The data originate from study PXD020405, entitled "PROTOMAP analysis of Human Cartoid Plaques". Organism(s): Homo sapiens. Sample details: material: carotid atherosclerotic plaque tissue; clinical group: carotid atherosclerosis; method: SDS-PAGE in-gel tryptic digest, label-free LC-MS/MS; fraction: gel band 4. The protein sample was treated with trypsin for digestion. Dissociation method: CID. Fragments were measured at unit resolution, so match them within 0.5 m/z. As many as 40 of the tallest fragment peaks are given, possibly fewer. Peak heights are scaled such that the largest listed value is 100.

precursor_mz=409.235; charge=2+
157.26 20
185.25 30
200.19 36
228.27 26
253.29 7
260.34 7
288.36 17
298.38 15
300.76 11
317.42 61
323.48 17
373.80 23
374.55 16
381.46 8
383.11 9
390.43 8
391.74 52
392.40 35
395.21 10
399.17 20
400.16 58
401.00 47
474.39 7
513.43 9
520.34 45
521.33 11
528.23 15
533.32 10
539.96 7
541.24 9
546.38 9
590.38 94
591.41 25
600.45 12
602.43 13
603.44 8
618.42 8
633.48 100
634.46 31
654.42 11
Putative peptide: ALIQC(pam)AK - moderate
Peak labels: y3 (392.40); y4 (520.34); y5 (633.48); y5 2+ (317.42); y6 2+ (373.80); b2 (185.25); b3 (298.38); b5 (600.45); y2-H2O (200.19); b6-NH3 (654.42); a2 (157.26); prec-H2O 2+ (400.16); y4 iso1 (521.33); y5 iso1 (634.46)